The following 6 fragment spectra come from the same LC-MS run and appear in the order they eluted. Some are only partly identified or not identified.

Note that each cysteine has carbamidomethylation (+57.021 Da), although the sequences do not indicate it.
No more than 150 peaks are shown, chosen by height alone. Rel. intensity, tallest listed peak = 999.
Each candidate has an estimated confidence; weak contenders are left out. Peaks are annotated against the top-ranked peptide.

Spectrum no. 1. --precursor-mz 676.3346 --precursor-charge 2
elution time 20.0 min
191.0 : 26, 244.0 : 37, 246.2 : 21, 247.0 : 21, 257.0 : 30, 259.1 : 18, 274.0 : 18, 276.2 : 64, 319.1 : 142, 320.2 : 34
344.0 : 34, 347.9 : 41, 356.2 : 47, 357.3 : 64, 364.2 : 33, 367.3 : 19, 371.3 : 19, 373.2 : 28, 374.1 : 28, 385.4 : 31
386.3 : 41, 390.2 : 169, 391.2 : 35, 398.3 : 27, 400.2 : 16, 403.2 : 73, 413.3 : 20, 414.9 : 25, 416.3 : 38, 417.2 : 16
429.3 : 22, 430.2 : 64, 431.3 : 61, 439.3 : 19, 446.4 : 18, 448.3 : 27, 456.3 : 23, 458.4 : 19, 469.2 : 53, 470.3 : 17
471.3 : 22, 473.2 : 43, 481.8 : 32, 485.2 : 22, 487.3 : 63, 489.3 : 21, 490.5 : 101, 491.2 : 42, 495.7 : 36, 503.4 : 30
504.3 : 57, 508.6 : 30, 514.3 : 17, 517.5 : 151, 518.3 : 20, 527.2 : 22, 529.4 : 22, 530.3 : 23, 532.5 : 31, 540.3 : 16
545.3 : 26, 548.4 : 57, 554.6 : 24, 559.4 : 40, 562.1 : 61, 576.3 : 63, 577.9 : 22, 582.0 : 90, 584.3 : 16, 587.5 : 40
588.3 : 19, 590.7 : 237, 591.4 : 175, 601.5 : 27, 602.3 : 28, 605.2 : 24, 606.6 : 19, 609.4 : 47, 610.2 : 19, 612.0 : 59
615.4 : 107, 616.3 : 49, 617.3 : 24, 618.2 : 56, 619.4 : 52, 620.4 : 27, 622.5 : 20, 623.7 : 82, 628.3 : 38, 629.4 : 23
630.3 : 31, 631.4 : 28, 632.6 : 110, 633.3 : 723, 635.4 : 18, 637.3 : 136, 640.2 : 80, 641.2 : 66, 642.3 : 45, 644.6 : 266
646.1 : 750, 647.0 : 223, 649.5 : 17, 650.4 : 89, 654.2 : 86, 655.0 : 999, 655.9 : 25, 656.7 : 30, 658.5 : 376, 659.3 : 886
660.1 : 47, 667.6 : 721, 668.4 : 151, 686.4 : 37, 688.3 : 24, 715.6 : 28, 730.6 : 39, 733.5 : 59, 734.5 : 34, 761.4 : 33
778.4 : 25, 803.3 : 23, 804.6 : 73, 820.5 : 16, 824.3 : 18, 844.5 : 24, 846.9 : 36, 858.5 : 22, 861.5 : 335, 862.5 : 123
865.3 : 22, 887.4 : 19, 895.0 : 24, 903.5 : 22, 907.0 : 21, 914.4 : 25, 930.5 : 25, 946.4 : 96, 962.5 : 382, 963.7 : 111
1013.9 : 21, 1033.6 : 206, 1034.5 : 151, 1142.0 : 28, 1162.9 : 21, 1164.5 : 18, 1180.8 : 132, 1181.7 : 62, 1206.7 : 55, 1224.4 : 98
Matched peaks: 667.6 p-H2O++, 962.5 y(9), 861.5 y(8), 590.7 y(11)++, 1033.6 y(10), 390.2 b(3), 517.5 y(10)++, 1034.5 y(10) M+1, 319.1 b(2), 1180.8 y(11), 862.5 y(8) M+1, 963.7 y(9) M+1, 582.0 y(11)-H2O++, 1181.7 y(11) M+1, 473.2 b(4)-H2O, 491.2 b(4), 386.3 y(3)-NH3, 391.2 b(3) M+1, 373.2 b(3)-NH3, 844.5 y(8)-NH3, 530.3 b(5)-H2O
Proposed peptide: [+43.0058]-QFATGANSEQKK, probability 90%

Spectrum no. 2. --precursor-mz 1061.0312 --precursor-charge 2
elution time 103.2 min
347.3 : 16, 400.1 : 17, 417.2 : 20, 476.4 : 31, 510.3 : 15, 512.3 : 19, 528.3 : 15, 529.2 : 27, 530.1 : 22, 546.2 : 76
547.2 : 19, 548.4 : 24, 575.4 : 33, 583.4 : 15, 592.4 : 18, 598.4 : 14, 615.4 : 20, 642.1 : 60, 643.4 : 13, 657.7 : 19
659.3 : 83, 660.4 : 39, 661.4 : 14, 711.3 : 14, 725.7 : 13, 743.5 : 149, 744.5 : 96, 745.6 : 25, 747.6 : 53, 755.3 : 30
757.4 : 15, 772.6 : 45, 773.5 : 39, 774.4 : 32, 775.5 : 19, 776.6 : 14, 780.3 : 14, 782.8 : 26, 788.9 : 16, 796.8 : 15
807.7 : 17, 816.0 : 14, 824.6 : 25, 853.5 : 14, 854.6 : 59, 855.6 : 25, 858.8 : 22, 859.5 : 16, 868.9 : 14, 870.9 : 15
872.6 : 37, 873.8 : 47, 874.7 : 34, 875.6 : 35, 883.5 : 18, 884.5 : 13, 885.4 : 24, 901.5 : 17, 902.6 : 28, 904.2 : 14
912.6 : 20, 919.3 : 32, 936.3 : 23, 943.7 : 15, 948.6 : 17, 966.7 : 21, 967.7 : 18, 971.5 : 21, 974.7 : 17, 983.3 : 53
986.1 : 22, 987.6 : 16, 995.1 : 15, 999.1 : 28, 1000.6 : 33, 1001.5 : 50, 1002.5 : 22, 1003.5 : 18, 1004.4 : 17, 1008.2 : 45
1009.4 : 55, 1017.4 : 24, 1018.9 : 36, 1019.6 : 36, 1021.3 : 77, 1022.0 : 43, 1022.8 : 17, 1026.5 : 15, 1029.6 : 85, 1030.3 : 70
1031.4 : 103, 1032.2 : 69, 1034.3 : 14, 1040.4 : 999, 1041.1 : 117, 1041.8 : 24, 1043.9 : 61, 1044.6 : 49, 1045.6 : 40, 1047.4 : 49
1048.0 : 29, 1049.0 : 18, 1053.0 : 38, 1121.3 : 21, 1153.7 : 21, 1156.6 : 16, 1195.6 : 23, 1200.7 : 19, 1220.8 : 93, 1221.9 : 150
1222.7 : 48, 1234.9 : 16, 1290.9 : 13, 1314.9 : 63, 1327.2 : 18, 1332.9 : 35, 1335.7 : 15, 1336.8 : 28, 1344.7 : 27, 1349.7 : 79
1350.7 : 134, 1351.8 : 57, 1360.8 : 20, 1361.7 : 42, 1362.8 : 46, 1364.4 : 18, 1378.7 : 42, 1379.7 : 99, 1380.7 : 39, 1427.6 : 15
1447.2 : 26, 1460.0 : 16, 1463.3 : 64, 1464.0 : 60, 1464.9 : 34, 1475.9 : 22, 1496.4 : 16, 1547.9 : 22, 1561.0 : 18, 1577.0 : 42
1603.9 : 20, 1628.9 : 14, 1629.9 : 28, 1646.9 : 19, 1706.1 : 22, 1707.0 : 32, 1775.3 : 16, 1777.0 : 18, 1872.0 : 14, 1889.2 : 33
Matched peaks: 743.5 y(7), 1350.7 a(11), 1220.8 y(11), 659.3 b(5), 1349.7 y(12), 546.2 b(4), 1361.7 b(11)-NH3, 1378.7 b(11), 660.4 b(5) M+1, 872.6 y(8), 575.4 y(5), 1000.6 y(9), 476.4 y(4), 755.3 b(6)-NH3, 529.2 b(4)-NH3, 547.2 b(4) M+1
Proposed peptide: [+43.0058]-NQMELLEYGKEPAVEISK, probability 85% / anything else, probability 15%

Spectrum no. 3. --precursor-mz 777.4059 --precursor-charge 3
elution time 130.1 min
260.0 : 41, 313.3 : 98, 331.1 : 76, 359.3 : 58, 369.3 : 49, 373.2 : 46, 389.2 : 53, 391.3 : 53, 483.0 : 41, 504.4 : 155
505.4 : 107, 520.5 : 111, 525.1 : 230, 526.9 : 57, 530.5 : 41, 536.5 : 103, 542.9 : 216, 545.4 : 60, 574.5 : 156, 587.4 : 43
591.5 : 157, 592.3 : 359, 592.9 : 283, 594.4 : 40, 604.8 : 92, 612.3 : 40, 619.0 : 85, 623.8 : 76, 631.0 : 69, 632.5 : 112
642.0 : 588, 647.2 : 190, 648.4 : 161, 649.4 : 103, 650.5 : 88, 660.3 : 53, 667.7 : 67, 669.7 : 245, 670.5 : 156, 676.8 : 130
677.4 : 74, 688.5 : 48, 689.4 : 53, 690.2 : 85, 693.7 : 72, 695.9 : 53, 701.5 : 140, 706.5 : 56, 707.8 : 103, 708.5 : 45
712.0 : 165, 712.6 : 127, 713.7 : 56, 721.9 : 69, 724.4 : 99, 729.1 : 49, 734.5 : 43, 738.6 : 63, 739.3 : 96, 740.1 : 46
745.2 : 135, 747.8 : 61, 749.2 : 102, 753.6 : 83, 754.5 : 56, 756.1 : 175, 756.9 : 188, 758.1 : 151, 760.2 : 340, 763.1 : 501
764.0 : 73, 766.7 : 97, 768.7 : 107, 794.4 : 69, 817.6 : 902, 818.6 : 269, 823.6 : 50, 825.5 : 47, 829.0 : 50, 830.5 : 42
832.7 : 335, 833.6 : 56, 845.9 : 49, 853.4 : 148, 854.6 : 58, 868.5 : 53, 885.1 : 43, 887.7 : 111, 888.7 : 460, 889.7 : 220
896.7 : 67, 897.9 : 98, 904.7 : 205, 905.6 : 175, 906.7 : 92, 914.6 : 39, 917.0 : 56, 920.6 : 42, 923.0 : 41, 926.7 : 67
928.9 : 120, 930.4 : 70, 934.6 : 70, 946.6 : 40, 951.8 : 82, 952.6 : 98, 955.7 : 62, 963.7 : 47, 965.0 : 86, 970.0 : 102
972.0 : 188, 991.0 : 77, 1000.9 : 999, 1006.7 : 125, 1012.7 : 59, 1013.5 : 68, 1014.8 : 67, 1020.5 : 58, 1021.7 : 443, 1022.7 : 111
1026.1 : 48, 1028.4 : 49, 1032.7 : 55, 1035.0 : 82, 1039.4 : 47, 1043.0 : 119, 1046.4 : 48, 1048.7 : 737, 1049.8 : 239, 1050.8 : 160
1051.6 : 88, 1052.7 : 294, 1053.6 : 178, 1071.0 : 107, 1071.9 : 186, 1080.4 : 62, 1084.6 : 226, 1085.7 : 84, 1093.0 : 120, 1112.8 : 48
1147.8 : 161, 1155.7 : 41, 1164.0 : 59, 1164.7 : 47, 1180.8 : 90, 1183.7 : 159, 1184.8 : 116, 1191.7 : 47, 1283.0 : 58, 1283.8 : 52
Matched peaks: 1000.9 y(19)++, 817.6 y(7), 1048.7 y(9), 642.0 b(13)++, 888.7 y(8), 592.3 b(12)++, 832.7 b(17)-H2O++, 818.6 y(7) M+1, 1049.8 y(9) M+1, 525.1 y(9)++, 1084.6 b(11), 889.7 y(8) M+1, 542.9 b(11)++, 972.0 b(19)++, 1147.8 y(10), 1183.7 b(12), 1093.0 b(21)++, 1184.8 b(12) M+1, 632.5 y(5)-NH3, 536.5 y(4), 313.3 b(3)-H2O, 1085.7 b(11) M+1, 1013.5 b(10), 389.2 y(3), 823.6 y(15)++
Proposed peptide: [+43.0058]-SSIPAADKAEAVVCAPALFLEK, probability 55% / anything else, probability 45%

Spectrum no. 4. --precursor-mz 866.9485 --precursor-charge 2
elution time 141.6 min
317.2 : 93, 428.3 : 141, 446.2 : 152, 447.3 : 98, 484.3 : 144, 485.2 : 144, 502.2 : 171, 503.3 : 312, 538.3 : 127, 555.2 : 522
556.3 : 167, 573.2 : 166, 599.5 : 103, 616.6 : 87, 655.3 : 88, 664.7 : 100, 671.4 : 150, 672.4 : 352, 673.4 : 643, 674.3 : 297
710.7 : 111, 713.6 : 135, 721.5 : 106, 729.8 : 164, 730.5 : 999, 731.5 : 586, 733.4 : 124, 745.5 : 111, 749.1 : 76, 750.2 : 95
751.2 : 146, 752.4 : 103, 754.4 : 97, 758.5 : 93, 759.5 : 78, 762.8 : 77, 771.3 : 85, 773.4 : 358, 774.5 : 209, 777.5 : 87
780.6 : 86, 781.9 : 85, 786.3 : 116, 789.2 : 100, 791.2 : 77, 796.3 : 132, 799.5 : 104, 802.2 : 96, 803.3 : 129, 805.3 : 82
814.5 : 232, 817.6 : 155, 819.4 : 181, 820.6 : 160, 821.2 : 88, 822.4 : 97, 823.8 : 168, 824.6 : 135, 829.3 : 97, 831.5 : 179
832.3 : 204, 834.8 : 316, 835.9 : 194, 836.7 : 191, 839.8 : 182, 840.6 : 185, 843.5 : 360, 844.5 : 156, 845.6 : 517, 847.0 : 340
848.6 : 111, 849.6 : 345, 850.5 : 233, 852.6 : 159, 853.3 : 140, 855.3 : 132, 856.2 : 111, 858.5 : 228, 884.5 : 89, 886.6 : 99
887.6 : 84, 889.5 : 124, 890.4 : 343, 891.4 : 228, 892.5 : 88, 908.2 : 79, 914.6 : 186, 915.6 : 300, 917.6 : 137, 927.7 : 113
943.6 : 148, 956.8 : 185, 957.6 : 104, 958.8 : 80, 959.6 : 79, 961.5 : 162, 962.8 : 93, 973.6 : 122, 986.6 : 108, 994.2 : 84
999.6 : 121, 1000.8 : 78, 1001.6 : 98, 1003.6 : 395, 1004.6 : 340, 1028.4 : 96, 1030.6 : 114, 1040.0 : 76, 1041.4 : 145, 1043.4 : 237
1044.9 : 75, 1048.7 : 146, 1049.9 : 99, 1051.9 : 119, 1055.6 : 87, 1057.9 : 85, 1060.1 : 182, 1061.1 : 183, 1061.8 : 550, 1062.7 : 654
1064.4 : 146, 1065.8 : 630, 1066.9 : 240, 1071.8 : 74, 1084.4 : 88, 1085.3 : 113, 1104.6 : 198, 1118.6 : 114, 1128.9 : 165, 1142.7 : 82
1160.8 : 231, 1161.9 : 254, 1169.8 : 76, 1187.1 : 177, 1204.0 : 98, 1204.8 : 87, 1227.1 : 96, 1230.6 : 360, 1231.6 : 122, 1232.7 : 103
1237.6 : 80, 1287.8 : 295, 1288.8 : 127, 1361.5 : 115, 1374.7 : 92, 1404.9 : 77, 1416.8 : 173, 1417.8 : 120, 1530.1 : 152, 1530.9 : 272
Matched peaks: 730.5 y(8), 673.4 y(7), 731.5 y(8) M+1, 1061.8 y(11), 555.2 b(5)-H2O, 1003.6 b(9), 843.5 y(9), 1230.6 b(12), 672.4 b(6), 890.4 b(8), 503.3 y(5), 674.3 y(7) M+1, 1287.8 b(13), 1160.8 y(12), 891.4 b(8) M+1, 914.6 y(10), 819.4 b(7), 1416.8 b(14), 502.2 b(4), 573.2 b(5), 844.5 y(9) M+1, 446.2 y(4), 484.3 b(4)-H2O, 1288.8 b(13) M+1, 1417.8 b(14) M+1, 317.2 y(3), 655.3 b(6)-NH3 or y(7)-H2O, 616.6 y(13)++ or y(6), 791.2 a(7)
Proposed peptide: [+43.0058]-NDQTAVFALGGLGEIGK, probability 85% / anything else, probability 15%

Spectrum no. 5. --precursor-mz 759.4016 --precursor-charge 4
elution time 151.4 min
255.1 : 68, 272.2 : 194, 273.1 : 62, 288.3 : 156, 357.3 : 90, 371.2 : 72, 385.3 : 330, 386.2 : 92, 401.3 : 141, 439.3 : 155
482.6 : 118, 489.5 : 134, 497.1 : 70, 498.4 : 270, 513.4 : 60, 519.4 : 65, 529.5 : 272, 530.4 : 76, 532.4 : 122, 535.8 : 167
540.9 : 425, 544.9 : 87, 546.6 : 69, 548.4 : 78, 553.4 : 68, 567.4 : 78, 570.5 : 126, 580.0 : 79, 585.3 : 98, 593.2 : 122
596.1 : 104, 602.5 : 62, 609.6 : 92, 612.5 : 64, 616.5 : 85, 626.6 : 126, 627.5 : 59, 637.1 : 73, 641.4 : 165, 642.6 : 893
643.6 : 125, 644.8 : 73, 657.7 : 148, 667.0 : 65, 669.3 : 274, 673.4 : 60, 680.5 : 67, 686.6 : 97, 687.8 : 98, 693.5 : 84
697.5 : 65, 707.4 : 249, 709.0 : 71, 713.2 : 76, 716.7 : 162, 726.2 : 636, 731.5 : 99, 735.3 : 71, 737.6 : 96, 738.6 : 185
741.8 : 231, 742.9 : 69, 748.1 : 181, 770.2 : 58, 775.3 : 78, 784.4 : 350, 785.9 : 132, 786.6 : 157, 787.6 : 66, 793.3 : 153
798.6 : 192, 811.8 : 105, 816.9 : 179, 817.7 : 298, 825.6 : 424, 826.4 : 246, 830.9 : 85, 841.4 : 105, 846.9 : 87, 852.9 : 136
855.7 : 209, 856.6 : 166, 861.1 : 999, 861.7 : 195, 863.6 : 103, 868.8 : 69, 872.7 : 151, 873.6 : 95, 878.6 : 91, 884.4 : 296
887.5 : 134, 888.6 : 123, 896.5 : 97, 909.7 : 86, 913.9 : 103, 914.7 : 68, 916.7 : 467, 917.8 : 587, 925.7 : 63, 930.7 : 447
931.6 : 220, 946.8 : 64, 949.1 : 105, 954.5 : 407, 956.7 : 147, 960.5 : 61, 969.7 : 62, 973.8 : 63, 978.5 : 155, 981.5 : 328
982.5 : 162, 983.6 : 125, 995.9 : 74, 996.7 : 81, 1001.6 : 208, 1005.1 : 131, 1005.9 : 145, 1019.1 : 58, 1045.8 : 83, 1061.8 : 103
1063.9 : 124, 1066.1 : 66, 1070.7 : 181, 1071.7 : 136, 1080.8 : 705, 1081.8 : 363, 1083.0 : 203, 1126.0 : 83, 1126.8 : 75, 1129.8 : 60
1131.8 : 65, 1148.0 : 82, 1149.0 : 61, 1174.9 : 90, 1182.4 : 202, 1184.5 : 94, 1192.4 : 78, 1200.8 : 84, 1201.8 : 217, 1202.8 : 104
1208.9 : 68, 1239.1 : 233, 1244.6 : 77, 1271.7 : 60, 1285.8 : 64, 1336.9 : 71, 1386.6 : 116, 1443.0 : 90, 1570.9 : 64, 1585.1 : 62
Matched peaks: 861.1 y(15)++, 642.6 y(5), 1080.8 y(9), 726.2 y(12)++, 917.8 y(16)++, 540.9 y(9)++, 825.6 y(14)++, 1081.8 y(9) M+1, 784.4 b(7), 385.3 b(3), 981.5 b(9)-H2O, 529.5 y(4), 498.4 b(4), 741.8 y(6), 1201.8 b(11), 855.7 y(7), 272.2 b(2), 1070.7 b(10), 982.5 b(9)-H2O M+1, 288.3 y(2), 793.3 b(15)++, 401.3 y(3), 1071.7 b(10) M+1, 643.6 y(5) M+1, 1202.8 b(11) M+1, 585.3 b(5), 386.2 b(3) M+1, 357.3 a(3) or b(6)++, 693.5 b(13)++, 567.4 b(5)-H2O, 530.4 y(4) M+1, 1336.9 y(11), 742.9 y(6) M+1, 255.1 b(2)-NH3, 1208.9 y(10), 1585.1 b(15)
Proposed peptide: [+43.0058]-NNILSQASQAMLAQANQQPQNVLQLLR, probability 80% / anything else, probability 20%

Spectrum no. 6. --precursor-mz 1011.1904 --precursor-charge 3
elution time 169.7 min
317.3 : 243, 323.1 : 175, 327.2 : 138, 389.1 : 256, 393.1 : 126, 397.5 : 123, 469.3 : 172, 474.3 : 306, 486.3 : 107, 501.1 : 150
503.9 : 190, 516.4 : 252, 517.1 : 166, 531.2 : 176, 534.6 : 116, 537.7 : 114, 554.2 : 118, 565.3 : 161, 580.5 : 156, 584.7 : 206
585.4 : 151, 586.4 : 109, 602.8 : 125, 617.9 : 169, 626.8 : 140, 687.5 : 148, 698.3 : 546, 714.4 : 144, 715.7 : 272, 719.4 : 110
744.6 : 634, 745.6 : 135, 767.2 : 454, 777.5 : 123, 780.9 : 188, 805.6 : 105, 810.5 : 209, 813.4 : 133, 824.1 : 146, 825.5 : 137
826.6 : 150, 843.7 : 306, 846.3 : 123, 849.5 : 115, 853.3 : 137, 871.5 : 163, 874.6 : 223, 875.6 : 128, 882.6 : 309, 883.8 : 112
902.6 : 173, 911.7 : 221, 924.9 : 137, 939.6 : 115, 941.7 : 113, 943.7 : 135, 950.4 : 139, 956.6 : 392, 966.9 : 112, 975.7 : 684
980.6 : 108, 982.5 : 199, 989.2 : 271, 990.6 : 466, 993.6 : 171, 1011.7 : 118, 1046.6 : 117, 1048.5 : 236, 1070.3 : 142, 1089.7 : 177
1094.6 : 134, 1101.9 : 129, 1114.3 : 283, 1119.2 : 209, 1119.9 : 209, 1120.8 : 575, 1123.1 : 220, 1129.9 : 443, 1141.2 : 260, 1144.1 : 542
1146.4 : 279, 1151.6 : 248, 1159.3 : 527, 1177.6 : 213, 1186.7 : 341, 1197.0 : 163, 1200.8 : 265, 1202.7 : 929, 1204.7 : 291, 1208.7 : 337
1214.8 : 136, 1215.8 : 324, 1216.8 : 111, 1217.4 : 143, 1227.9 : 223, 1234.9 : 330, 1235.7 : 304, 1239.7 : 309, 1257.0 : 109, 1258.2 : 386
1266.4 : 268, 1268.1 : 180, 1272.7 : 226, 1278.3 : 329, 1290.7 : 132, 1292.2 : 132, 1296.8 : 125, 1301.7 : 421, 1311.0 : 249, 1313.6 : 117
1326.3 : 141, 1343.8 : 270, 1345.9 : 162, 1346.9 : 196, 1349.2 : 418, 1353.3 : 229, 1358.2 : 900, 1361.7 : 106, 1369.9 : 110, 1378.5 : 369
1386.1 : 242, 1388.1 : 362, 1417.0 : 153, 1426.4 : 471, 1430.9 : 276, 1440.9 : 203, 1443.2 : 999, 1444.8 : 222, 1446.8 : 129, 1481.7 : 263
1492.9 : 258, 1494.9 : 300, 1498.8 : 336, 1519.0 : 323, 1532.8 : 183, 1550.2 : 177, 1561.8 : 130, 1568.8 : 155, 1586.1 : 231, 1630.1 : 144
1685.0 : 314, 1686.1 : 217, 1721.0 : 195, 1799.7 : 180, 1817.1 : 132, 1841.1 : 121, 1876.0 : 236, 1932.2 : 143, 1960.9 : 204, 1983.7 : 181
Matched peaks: 1443.2 b(28)++, 1358.2 b(26)++, 744.6 y(8), 1159.3 y(23)++, 990.6 y(10), 767.2 y(15)++, 1129.9 b(11), 1301.7 b(25)++, 1349.2 b(26)-H2O++, 1208.7 b(23)++, 1498.8 b(14), 1215.8 y(24)++, 1685.0 b(16), 1239.7 b(12)-H2O, 474.3 b(4), 1266.4 b(24)++, 317.3 y(3), 1586.1 b(15), 1353.3 y(26)++, 1686.1 b(16) M+1, 826.6 b(8)-NH3, 687.5 y(7), 824.1 y(16)++, 327.2 b(3), 825.5 b(8)-H2O, 745.6 y(8) M+1, 1446.8 y(14), 939.6 b(9)-H2O
Proposed peptide: NLVFQIGANATQQISVN[+0.9840]IEDMGADALGIK, probability 35% / NLVFQIGANATQQISVNIEDMGADALGIK selected as M+1, probability 30% / NLVFQIGANATQQ[+0.9840]ISVNIEDMGADALGIK, probability 5% / anything else, probability 30%

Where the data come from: Species sampled: Bacillus subtilis subsp. subtilis str. 168. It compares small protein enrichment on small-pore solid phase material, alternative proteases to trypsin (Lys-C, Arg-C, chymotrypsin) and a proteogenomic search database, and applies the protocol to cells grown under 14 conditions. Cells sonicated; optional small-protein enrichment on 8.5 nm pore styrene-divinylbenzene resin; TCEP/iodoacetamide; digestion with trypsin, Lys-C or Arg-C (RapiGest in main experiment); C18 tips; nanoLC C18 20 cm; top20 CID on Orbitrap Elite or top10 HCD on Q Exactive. Conditions of this sample: strain: 168 trp+; material: cells; extract: Lys-C digest; method: LTQ Orbitrap Elite, CID. Protein cleavage by trypsin. The data were collected using CID fragmentation. Expect fragment mass errors of up to 0.5 m/z.